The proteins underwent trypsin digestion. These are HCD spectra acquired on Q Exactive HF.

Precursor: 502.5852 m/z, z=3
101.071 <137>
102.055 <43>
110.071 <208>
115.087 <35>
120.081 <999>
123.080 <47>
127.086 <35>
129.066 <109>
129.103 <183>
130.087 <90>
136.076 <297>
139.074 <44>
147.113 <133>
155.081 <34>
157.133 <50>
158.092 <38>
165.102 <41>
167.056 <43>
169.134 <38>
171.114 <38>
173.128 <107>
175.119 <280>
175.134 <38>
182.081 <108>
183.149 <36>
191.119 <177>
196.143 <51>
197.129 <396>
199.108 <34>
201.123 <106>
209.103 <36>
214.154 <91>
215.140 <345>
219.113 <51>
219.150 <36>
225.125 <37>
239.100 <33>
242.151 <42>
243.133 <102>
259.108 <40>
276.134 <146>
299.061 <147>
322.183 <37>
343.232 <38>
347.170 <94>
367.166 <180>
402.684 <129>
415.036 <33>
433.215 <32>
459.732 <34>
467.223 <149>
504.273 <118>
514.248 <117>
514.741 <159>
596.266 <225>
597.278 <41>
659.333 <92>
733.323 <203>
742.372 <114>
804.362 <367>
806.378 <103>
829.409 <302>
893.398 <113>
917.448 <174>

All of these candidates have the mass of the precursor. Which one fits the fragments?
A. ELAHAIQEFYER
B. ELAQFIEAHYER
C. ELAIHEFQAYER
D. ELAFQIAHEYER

Option D. b and y ions matched in the spectrum: 3 for A, 6 for B, 3 for C and 9 for D.

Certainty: 0.99
Matched peaks: [(101.071, "Q immonium"), (102.055, "a1"), (110.071, "H immonium"), (120.081, "F immonium"), (136.076, "Y immonium"), (158.092, "y1-NH3"), (175.119, "y1"), (191.119, "internal-AF-CO"), (209.103, "internal-AH"), (214.154, "internal-QI-CO"), (215.140, "a2"), (219.113, "internal-AF"), (225.125, "b2-H2O"), (242.151, "internal-QI"), (243.133, "b2"), (276.134, "internal-FQ"), (347.170, "internal-AFQ"), (367.166, "y5²⁺"), (402.684, "y6²⁺"), (467.223, "y3"), (514.248, "y8-H2O²⁺"), (514.741, "y8-NH3²⁺"), (596.266, "y4"), (733.323, "y5"), (804.362, "y6"), (917.448, "y7")]